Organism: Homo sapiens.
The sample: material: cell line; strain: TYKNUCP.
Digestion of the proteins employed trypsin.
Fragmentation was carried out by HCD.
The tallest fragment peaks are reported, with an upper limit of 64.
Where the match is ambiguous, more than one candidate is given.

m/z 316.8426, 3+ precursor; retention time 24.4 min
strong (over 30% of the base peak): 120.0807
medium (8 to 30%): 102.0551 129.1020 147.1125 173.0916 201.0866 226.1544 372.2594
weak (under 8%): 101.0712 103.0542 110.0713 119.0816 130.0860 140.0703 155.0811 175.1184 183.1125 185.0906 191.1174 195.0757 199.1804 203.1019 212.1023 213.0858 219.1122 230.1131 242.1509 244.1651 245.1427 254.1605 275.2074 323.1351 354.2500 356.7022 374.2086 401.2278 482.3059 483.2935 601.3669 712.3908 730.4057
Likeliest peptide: FAETQPKK
Estimated confidence: 99%
Share of listed intensity explained: 87%; Backbone bonds with an ion: 6 of 7; Protein's organism: Homo sapiens; Neutral mass: 947.506 Da
Fragment assignments:
* 101.07 = Q immonium
* 102.06 = E immonium
* 120.08 = F immonium
* 129.10 = y1-H2O
* 130.09 = y1-NH3
* 147.11 = y1
* 173.09 = int(AE-CO)
* 191.12 = a2
* 201.09 = int(AE)
* 212.10 = int(TQ-H2O)
* 219.11 = b2
* 226.15 = int(PK)
* 230.11 = int(TQ)
* 242.15 = y4-NH3++
* 275.21 = y2
* 354.25 = y3-H2O
* 356.70 = y6-H2O++
* 372.26 = y3
* 401.23 = y7++
* 482.31 = y4-H2O
* 483.29 = y4-NH3
* 601.37 = y5
* 712.39 = y6-H2O
* 730.41 = y6